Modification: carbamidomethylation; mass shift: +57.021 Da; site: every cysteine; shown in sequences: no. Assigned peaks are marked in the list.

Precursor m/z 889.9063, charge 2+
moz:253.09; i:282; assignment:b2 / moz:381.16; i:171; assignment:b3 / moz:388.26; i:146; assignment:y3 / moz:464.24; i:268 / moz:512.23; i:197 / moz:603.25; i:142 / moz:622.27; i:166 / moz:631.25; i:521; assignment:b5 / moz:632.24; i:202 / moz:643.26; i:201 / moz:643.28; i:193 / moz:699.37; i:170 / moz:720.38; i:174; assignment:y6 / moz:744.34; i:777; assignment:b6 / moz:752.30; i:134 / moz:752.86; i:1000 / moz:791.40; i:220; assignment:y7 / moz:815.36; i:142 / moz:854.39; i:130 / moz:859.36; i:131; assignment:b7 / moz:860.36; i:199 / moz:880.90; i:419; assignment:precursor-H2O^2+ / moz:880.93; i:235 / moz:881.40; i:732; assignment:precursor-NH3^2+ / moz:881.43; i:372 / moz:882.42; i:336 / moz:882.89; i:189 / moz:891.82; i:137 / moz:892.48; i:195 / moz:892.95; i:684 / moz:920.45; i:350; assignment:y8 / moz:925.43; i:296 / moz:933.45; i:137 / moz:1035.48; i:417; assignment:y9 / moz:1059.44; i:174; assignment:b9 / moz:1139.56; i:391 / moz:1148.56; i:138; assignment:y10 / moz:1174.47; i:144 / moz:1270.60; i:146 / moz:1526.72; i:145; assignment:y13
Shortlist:
1) HDQSYLDEANAM[Oxidation]QIK (very high, 99%)
Precursor mass error: +2.2 ppm; Explained intensity: 43%; Bond coverage: 8 of 14; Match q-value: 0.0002; Neutral mass: 1777.798 Da

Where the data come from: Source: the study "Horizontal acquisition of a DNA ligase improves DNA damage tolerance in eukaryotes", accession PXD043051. The sample material stems from Adineta vaga. Sample details: material: whole animal soluble protein extract. The sample was digested using trypsin. Spectra from timsTOF Pro.